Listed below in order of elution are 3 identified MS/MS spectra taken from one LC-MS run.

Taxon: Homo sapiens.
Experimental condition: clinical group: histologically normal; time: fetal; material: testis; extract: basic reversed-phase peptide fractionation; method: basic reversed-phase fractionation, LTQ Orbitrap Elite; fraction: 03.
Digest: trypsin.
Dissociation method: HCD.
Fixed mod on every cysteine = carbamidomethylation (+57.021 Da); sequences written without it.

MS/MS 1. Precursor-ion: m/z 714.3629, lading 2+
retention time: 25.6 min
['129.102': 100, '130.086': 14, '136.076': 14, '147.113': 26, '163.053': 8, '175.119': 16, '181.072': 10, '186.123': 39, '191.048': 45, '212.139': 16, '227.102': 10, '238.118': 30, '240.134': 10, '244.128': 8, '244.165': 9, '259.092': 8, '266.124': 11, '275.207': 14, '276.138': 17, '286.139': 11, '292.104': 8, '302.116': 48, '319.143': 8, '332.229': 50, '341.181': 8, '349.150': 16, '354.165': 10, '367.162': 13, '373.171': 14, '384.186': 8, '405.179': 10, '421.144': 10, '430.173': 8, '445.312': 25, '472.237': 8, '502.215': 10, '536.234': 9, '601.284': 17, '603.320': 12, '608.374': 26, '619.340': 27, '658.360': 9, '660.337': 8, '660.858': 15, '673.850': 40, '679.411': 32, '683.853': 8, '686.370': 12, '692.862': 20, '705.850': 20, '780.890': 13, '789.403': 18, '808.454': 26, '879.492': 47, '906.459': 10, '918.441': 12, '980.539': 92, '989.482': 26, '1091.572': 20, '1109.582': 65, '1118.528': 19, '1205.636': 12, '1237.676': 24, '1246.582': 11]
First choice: [Carbamyl]-M[Oxidation]KETAEAYLGKK
Conf.: 99%
Assignments: y1 at 147.113; y2 at 275.207; y3 at 332.229; y4 at 445.312; y5 at 608.374; y6 at 679.411; y7 at 808.454; y8 at 879.492; y9 at 980.539; y10 at 1109.582; y11 at 1237.676; y11(2+) at 619.340; b1 at 191.048; b2 at 319.143; y1-H2O at 129.102; y1-NH3 at 130.086; y10-H2O at 1091.572; b2-NH3 at 302.116; b3-CH4SO at 384.186; b3-H2O at 430.173; a1 at 163.053; precursor-NH3(2+) at 705.850; GK internal at 186.123; TAEA internal at 373.171; imm Y at 136.076

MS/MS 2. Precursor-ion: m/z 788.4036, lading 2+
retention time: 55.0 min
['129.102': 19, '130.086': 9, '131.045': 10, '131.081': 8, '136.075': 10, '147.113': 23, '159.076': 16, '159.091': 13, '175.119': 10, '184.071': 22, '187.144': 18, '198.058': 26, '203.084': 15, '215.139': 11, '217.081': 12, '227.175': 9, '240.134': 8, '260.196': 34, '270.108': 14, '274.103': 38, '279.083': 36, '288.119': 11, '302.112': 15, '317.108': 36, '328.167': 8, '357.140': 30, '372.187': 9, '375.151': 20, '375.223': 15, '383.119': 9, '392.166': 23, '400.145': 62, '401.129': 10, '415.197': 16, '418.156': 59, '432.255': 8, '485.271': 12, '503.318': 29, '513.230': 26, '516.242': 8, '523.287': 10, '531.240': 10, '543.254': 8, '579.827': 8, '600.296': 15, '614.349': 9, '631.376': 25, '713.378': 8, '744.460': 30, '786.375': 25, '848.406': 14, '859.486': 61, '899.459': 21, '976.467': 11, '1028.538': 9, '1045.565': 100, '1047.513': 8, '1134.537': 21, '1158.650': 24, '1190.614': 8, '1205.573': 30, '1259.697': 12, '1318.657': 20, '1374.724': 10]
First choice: [Carbamyl]-SADTLWDIQKDLK
Conf.: 99%
Assignments: y1 at 147.113; y2 at 260.196; y3 at 375.223; y4 at 503.318; y5 at 631.376; y6 at 744.460; y7 at 859.486; y8 at 1045.565; y8(2+) at 523.287; y9 at 1158.650; y9(2+) at 579.827; y10 at 1259.697; y11 at 1374.724; b1 at 131.045; b3 at 317.108; b4 at 418.156; b5 at 531.240; y1-H2O at 129.102; y1-NH3 at 130.086; y5-NH3 at 614.349; y8-NH3 at 1028.538; b2-H2O at 184.071; b4-H2O at 400.145; b5-H2O at 513.230; TL-CO internal at 187.144; TL internal at 215.139; DT internal at 217.081; ADT-H2O internal at 270.108; ADT internal at 288.119; WD internal at 302.112; QKD internal at 372.187; LWD internal at 415.197; DIQK internal at 485.271; DTLW internal at 516.242; WDIQ internal at 543.254; imm W at 159.091

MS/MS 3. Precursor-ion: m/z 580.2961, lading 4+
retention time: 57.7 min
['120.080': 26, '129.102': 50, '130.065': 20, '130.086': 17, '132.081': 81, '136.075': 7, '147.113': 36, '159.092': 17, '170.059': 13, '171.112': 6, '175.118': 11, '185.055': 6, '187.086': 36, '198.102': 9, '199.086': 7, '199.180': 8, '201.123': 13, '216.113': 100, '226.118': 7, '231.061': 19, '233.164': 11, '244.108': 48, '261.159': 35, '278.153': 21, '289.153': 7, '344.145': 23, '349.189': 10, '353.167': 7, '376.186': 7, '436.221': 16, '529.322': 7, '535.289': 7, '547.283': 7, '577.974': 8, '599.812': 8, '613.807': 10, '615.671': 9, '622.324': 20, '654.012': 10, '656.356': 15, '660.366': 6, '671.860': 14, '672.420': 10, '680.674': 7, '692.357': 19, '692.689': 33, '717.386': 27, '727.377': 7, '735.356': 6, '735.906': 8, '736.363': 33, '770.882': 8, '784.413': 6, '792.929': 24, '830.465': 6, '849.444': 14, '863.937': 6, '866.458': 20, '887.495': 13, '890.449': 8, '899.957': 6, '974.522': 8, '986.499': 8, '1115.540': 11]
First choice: GWDDLFNKVKEHINSVSAMK
Conf.: 99%
Assignments: y1 at 147.113; y2 at 278.153; y3 at 349.189; y4 at 436.221; y5 at 535.289; y6 at 622.324; y7 at 736.363; y8 at 849.444; y9 at 986.499; y10 at 1115.540; y12(2+) at 671.860; y13(2+) at 735.906; y14(2+) at 792.929; y15(2+) at 866.458; y15(3+) at 577.974; y16(3+) at 615.671; y17(3+) at 654.012; y18(3+) at 692.357; b2 at 244.108; b12(2+) at 735.356; y1-H2O at 129.102; y1-NH3 at 130.086; y11-NH3(2+) at 613.807; y14-NH3(2+) at 784.413; a2 at 216.113; DD internal at 231.061; LF-CO internal at 233.164; LF internal at 261.159; DDL internal at 344.145; DLF internal at 376.186; imm F at 120.080; imm W at 159.092; y18(3+) isotope at 692.689